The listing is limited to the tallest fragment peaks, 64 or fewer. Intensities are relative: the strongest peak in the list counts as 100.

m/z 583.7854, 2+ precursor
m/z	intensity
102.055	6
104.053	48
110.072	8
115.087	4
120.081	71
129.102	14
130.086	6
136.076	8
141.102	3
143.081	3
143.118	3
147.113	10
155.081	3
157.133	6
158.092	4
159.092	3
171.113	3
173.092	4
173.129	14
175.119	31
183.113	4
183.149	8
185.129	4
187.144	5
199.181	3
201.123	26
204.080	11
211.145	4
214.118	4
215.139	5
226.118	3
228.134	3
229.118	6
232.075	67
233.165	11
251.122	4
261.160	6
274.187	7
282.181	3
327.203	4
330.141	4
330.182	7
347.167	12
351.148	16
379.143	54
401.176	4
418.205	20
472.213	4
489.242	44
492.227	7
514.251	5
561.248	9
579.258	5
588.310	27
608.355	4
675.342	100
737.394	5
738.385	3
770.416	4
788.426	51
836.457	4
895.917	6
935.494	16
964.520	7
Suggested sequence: [+43.0058]-GMFLSVAAGDR, confident
Modifications: carbamylation on the N-terminus | Molecular formula: C49H79N15O16S | Calculated mass: 1165.5550 Da | Mass error: +1.1 ppm | Share of listed intensity explained: 80% | From protein: Sushi domain-containing protein 2 (SUSD2, Q9UGT4) | Residues: 548-558 | Measured neutral mass: 1165.556 Da | Order not fixed by the main ion series: G1-M2, G9-D10
Assignments: 104.053 (imm M) | 115.087 (internal-AA-CO) | 120.081 (imm F) | 143.081 (internal-AA) | 143.118 (internal-VA-CO) | 158.092 (y1-NH3) | 171.113 (internal-VA) | 173.129 (internal-LS-CO) | 175.119 (y1) | 183.113 (internal-LS-H2O) | 201.123 (internal-LS) | 204.080 (a2) | 232.075 (b2) | 233.165 (internal-FL-CO) | 261.160 (internal-FL) | 330.141 (y3-NH3) | 347.167 (y3) | 351.148 (a3) | 379.143 (b3) | 401.176 (y4-NH3) | 418.205 (y4) | 472.213 (y5-NH3) | 489.242 (y5) | 492.227 (b4) | 561.248 (b5-H2O) | 579.258 (b5) | 588.310 (y6) | 675.342 (y7) | 770.416 (y8-H2O) | 788.426 (y8) | 935.494 (y9)

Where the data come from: Sample from Homo sapiens. Recorded for this sample: material: cell line; strain: KURAMOCHI. The proteins underwent trypsin digestion. The method of fragmentation was HCD.